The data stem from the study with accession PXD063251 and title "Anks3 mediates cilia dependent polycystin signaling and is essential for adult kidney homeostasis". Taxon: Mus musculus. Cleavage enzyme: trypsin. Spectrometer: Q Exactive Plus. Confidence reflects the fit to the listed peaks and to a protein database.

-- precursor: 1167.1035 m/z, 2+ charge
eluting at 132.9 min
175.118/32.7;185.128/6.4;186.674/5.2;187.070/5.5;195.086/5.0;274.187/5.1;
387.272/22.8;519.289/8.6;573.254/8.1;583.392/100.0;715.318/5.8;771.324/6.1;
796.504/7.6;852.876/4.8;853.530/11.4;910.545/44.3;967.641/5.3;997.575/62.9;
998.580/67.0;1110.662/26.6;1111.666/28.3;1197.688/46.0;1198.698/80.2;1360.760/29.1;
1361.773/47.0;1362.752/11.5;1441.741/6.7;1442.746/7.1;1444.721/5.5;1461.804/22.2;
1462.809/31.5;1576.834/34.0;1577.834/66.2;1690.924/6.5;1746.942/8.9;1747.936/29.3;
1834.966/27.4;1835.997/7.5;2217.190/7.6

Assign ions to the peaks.
175.118: y1; 274.187: y2; 387.272: y3; 583.392: y5; 796.504: y8; 853.530: y9; 910.545: y10; 997.575: y11; 1110.662: y12; 1197.688: y13; 1360.760: y14; 1461.804: y15; 1576.834: y16; 1746.942: y18; 185.128: b2; 187.070: int AD; 998.580: y11 iso1; 1111.666: y12 iso1; 1361.773: y14 iso1; 1462.809: y15 iso1

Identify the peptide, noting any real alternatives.
ALADESGLDTYSLSGGGGVPVLVR (99%)

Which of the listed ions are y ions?
y1, y2, y3, y5, y8, y9, y10, y11, y12, y13, y14, y15, y16 and y18.

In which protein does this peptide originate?
Alpha-N-acetylglucosaminidase (Naglu, O88325), residues 53 to 76.